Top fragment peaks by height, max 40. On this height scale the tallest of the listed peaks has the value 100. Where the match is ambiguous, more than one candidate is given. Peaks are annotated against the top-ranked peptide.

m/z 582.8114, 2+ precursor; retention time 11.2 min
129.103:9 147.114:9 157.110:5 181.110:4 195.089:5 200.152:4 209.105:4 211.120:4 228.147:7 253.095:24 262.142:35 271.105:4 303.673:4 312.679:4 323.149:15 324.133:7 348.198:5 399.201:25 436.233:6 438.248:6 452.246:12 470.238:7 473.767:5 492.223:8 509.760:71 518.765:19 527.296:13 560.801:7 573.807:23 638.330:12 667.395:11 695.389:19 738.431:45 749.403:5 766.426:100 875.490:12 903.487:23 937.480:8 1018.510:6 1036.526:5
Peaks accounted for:
147.11 y1 +K
262.14 y2 +D
399.20 y3 +H
470.24 y4 +A
638.33 y6 +PA
937.48 y9 +PTT
228.15 b2 +RA
527.30 b5 +PTT
312.68 b6++ +P
695.39 b7 +A
348.20 b7++
766.43 b8 +A
903.49 b9 +H
452.25 b9++
1018.51 b10 +D
509.76 b10++
129.10 y1-H2O
211.12 b2-NH3
303.67 b6-H2O++
749.40 b8-NH3
200.15 a2
667.40 a7
738.43 a8
875.49 a9
573.81 parent-H2O++
181.11 internal AH-CO
209.11 internal AH
253.10 internal HD
324.13 internal AHD
492.22 internal PAAHD
Proposed sequence: RAPTTPAAHDK
Match confidence: very high, 99%
Molecular formula: C49H81N17O16
Calculated mass: 1163.6047 Da
Mass error: +3.0 ppm
Bond coverage: 7 of 10
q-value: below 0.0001
Protein match: 40S ribosomal protein S10 (LOC113508227, A0A7E5X3M5)
Location: 124-134

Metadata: Origin (species): Trichoplusia ni. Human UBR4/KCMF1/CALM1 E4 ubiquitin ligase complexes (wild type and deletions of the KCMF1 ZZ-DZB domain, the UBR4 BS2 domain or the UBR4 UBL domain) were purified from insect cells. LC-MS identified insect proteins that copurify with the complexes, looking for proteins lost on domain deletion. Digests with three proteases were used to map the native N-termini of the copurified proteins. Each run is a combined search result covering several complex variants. Experimental condition: strain: High Five cells; material: purified recombinant human UBR4/KCMF1/CALM1 complex with copurified insect proteins; extract: HisTrap affinity and size-exclusion purification. The proteins underwent trypsin digestion. These are HCD spectra acquired on Orbitrap Exploris 480.